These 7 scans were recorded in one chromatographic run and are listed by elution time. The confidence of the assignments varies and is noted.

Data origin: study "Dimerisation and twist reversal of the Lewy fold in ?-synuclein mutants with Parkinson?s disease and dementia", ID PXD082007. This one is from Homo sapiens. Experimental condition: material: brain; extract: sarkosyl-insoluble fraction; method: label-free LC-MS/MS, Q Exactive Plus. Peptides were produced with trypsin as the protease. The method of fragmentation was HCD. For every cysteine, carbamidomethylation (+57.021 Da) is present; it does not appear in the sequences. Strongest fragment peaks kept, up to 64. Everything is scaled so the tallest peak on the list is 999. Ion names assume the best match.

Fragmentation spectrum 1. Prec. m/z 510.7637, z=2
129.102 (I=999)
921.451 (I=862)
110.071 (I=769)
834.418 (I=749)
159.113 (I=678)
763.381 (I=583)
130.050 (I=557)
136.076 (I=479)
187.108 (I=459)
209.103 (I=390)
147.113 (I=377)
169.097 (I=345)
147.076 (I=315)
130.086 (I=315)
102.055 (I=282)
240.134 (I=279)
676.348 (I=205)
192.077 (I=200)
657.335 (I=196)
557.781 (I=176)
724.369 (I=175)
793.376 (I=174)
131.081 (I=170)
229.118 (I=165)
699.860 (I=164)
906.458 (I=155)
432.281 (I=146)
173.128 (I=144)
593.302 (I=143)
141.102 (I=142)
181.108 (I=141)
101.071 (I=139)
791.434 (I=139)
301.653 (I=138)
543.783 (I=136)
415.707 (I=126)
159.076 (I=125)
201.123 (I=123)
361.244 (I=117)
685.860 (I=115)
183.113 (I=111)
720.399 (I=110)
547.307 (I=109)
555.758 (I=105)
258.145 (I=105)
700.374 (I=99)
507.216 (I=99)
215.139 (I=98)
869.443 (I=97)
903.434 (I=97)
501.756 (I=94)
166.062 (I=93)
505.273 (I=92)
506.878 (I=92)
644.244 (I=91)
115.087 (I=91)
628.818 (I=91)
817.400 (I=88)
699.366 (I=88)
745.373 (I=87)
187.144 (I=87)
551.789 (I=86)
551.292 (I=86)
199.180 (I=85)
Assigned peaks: y1 +K = 147.113, y3 +TI = 361.244, y4 +A = 432.281, y5 +D = 547.307, y6 +E = 676.348, y7 +S = 763.381, y8 +A = 834.418, y9 +S = 921.451, b2 +VS = 187.108, b3 +A = 258.145, y1-H2O = 129.102, y1-NH3 = 130.086, y7-H2O = 745.373, y8-NH3 = 817.400, y9-H2O = 903.434, b2-H2O = 169.097, b3-H2O = 240.134, a2 = 159.113, p-H2O++ = 501.756, imm E = 102.055
Best candidate: VSASEDATIK
Probability: 99%

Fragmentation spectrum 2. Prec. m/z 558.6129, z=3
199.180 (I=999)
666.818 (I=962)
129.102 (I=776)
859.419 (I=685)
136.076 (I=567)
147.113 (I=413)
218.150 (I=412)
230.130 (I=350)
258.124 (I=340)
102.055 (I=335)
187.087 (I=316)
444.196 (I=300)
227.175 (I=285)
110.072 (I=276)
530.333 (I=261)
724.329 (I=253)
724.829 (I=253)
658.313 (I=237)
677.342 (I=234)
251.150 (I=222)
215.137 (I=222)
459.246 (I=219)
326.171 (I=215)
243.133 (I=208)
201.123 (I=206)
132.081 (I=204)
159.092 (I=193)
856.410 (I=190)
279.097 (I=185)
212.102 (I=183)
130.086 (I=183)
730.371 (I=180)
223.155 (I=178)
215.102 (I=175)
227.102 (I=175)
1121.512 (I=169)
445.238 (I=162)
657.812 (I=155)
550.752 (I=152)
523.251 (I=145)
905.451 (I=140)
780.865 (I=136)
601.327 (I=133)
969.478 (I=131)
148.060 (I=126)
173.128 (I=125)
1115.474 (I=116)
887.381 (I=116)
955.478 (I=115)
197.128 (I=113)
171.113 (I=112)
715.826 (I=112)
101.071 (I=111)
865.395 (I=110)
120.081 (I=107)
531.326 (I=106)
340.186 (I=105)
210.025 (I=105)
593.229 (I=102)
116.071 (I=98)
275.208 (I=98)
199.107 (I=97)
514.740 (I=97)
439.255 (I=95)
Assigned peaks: y1 +K = 147.113, y2 +A = 218.150, y6 = 677.342, y8 +EV = 905.451, y10 +SE = 1121.512, y12++ +PN = 666.818, y13++ +D = 724.329, y14++ +L = 780.865, b2 +LL = 227.175, b4 +DP = 439.255, y1-H2O = 129.102, y1-NH3 = 130.086, y2-NH3 = 201.123, y12-H2O++ = 657.812, y12-NH3++ = 658.313, y13-NH3++ = 715.826, a2 = 199.180, int. LDP = 326.171, imm E = 102.055, y13++ M+1 = 724.829
Best candidate: LLDPNSEEVSEKDAK
Probability: 99%

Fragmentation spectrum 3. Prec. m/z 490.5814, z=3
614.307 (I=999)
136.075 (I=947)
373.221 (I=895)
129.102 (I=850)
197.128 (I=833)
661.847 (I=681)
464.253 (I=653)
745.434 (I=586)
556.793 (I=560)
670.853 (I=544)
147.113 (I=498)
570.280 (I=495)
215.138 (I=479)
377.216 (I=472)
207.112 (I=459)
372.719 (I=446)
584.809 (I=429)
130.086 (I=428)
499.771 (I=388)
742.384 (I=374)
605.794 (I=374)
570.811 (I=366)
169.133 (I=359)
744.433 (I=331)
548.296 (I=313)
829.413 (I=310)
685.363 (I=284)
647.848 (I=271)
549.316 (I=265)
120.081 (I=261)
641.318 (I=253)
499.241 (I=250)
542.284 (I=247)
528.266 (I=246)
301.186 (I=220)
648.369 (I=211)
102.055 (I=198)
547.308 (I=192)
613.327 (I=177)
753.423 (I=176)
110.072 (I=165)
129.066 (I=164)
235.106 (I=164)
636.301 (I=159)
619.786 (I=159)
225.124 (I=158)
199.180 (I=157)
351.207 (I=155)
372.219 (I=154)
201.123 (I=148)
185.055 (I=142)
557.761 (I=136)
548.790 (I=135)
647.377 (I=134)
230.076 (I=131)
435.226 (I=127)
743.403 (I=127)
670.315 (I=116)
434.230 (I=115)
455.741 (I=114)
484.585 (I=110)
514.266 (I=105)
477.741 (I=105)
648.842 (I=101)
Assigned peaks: y6 = 685.363, y7 +G = 742.384, y8 +S = 829.413, b5 = 499.241, b6 +A = 570.280, b7 +A = 641.318, a6 = 542.284, a7 = 613.327, imm E = 102.055
Best candidate: RMGPGAASGGERPNL
Probability: 90%

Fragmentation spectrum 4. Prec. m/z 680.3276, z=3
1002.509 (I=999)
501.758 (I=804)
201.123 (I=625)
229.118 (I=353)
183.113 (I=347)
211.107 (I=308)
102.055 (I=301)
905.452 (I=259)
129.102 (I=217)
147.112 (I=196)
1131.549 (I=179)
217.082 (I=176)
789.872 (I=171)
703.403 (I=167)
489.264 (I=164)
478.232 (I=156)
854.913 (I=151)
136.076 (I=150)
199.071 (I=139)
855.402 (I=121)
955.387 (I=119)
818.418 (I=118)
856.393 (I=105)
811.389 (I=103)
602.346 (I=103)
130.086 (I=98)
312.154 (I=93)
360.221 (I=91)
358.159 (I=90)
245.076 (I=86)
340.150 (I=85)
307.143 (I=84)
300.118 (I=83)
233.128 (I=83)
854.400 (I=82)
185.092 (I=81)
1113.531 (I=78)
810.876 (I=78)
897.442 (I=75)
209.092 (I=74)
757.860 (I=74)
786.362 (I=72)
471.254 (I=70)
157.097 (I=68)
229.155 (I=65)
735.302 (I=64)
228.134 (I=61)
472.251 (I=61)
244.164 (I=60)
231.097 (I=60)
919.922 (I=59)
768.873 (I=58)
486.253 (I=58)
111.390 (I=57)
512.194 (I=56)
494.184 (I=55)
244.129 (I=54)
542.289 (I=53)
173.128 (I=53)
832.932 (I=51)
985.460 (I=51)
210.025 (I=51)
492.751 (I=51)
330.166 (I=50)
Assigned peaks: y1 +K = 147.112, y2 +C = 307.143, y6 = 735.302, y8 +GY = 955.387, y13++ = 768.873, y14++ +K = 832.932, y15++ +E = 897.442, b2 +DE = 245.076, b6 = 786.362, b9++ +ALL = 542.289, y1-H2O = 129.102, y1-NH3 = 130.086, a2 = 217.082, imm E = 102.055, imm Y = 136.076
Best candidate: DEEKQRALLGYADNQCK at M+1
Probability: 90%

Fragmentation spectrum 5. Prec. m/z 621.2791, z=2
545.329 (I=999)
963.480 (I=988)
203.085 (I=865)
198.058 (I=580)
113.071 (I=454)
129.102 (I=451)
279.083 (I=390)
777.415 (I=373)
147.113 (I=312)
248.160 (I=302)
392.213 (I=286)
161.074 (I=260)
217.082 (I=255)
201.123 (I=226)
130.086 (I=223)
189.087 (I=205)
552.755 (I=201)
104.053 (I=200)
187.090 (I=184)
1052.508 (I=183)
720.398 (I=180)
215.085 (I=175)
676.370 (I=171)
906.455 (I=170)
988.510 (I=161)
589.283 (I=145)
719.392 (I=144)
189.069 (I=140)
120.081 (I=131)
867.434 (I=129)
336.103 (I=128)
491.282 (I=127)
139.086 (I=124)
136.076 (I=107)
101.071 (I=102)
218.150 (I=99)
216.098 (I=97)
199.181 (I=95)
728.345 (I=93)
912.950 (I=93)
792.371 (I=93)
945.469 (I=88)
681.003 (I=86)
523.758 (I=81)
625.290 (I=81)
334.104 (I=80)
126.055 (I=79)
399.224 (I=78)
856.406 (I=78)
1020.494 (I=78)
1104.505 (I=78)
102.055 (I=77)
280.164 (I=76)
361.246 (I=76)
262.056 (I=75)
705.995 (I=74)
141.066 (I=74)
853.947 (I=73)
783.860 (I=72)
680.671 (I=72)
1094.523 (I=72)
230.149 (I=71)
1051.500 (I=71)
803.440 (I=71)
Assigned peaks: y1 +K = 147.113, y2 +T = 248.160, y3 +I = 361.246, y5 +PS = 545.329, y6 +M = 676.370, y7 +T = 777.415, y8 +E = 906.455, y9 +G = 963.480, y10 +M = 1094.523, b2 +M(ox)M = 279.083, b3 +G = 336.103, y1-H2O = 129.102, y1-NH3 = 130.086, y2-H2O = 230.149, y9-H2O = 945.469, b2-CH4SO = 215.085, p-CH4SO++ = 589.283, int. PSIT = 399.224, imm E = 102.055, imm M = 104.053
Best candidate: M(ox)MGETMPSITK
Probability: 75%
Also possible: MM(ox)GETMPSITK, 25%
Positional isomers that this scan does not fully resolve.

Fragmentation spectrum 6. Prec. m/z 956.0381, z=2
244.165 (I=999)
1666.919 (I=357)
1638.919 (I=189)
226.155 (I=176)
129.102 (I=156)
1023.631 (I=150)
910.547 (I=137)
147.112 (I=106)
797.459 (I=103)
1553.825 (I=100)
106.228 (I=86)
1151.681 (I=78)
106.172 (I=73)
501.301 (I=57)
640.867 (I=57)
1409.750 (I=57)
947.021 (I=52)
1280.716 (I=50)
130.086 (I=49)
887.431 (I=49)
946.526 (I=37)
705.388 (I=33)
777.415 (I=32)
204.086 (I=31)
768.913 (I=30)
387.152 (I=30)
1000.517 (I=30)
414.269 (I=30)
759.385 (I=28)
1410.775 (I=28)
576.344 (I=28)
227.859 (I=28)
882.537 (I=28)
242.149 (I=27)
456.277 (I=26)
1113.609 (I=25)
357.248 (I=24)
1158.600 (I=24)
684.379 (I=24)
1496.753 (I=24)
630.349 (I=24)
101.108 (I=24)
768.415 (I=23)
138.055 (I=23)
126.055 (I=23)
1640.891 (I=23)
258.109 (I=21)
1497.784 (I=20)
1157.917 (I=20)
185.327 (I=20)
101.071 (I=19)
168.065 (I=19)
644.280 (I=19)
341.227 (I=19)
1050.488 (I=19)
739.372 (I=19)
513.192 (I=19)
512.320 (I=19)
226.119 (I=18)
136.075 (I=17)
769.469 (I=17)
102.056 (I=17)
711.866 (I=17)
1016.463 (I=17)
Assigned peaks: y1 +K = 147.112, y2 +P = 244.165, y3 +I = 357.248, y4 +G = 414.269, y5 +S = 501.301, y6 +E = 630.349, y7 +E = 759.385, y8 +Q = 887.431, y9 +I = 1000.517, y10 +I = 1113.609, b3 +IAR = 341.227, b6 +NTQ = 684.379, b7 +I = 797.459, b8 +I = 910.547, b9 +I = 1023.631, b9++ = 512.320, b10 +Q = 1151.681, b10++ = 576.344, b11 +E = 1280.716, b11++ = 640.867, b12 +E = 1409.750, b12++ = 705.388, b14 +SG = 1553.825, b14++ = 777.415, b15 +I = 1666.919, y1-H2O = 129.102, y1-NH3 = 130.086, y2-H2O = 226.155, b14-H2O++ = 768.415, b14-NH3++ = 768.913, a7 = 769.469, a15 = 1638.919, p-H2O++ = 946.526, p-NH3++ = 947.021, int. QI = 242.149, int. QE = 258.109, int. QEE = 387.152, int. TQII = 456.277, imm Q = 101.071, imm K = 101.108, imm E = 102.056
Best candidate: IARNTQIIIQEESGIPK at M+1
Probability: 99%

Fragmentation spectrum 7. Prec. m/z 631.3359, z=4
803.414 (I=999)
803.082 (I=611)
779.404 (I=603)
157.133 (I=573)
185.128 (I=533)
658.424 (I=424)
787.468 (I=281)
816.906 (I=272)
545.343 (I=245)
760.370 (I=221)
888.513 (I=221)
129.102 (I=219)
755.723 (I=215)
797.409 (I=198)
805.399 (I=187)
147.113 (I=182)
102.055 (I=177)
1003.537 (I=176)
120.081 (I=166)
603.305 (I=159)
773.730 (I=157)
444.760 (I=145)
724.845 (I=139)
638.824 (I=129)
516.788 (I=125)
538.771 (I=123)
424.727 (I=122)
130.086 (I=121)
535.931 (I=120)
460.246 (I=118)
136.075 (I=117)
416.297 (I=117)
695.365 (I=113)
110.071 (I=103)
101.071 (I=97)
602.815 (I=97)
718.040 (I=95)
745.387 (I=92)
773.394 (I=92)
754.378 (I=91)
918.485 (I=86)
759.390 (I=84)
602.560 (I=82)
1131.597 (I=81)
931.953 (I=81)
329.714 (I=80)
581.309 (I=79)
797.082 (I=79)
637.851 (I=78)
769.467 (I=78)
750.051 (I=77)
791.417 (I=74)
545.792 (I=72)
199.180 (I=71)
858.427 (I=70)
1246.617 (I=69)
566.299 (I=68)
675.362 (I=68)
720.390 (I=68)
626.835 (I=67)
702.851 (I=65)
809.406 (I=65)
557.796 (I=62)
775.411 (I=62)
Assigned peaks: y1 +K = 147.113, y3 +RL = 416.297, y4 +E = 545.343, y5 +I = 658.424, y5++ = 329.714, y6 +E = 787.468, y7 +T = 888.513, y7++ = 444.760, y8 +D = 1003.537, y9 +Q = 1131.597, y9++ = 566.299, y10 +D = 1246.617, y18+++ = 755.723, y19+++ +A = 779.404, y20+++ +A = 803.082, y20++++ = 602.560, b2 +IA = 185.128, b9++ = 516.788, b11++ +LE = 637.851, b12++ +D = 695.365, b13++ +Q = 759.390, b14++ +D = 816.906, b16++ +TE = 931.953, b19+++ +IER = 754.378, y1-H2O = 129.102, y1-NH3 = 130.086, y9-NH3++ = 557.796, b15-H2O++ = 858.427, a2 = 157.133, imm Q = 101.071, imm E = 102.055, imm H = 110.071, y20++++ M+1 = 602.815, y20+++ M+1 = 803.414
Best candidate: IAANQLRHQLEDQDTEIERLK at M+2
Probability: 99%